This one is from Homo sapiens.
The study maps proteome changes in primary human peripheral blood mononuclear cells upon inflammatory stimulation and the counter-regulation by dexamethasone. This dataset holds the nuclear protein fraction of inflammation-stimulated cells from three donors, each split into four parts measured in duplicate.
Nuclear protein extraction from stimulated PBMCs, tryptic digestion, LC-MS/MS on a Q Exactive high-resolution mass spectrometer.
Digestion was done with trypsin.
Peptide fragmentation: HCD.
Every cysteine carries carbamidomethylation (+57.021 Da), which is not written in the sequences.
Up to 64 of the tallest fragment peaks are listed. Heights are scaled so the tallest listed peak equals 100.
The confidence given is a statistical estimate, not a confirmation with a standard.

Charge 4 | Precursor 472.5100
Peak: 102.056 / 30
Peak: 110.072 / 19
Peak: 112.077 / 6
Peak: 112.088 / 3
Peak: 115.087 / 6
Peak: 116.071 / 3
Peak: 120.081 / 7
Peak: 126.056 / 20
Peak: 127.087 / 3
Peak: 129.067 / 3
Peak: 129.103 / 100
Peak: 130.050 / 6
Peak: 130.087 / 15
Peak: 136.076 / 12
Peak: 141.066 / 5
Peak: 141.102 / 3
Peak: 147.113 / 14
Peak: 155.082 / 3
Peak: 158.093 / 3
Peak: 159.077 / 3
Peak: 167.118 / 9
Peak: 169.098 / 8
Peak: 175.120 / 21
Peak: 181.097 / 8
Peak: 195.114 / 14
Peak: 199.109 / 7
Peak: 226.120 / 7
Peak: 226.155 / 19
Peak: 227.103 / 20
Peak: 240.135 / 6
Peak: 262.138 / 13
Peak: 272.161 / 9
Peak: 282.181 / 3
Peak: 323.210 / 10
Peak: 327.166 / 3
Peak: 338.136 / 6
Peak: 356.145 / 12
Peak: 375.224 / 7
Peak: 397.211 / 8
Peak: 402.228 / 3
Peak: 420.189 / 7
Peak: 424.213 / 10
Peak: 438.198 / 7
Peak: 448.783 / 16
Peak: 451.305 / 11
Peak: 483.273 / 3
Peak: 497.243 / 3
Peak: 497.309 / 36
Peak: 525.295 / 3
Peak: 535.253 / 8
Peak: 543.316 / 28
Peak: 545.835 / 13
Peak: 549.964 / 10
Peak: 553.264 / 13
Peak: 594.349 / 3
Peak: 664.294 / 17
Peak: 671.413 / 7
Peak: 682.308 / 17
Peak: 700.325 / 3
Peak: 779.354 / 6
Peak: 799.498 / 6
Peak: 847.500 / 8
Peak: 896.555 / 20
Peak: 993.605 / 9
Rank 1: ESKPEEPPPPKKPALDK, probability 0.99
Modifications: none; Matched intensity: 59%; Protein match: Menin (MEN1, O00255); Location: 486-502; Organism: Homo sapiens; Order taken from the database: E1-E6, P13-A14
Peak labels: 147.113 y1, 262.138 y2, 375.224 y3, 543.316 y5, 272.161 y5^2, 671.413 y6, 799.498 y7, 896.555 y8, 448.783 y8^2, 993.605 y9, 497.309 y9^2, 545.835 y10^2, 700.325 b6, 129.103 y1-H2O, 130.087 y1-NH3, 525.295 y5-H2O, 327.166 b3-H2O, 424.213 b4-H2O, 553.264 b5-H2O, 682.308 b6-H2O, 779.354 b7-H2O, 102.056 a1, 282.181 internal PAL, 323.210 internal PPK, 338.136 internal PEE-H2O, 356.145 internal PEE, 397.211 internal PALD, 451.305 internal PPKK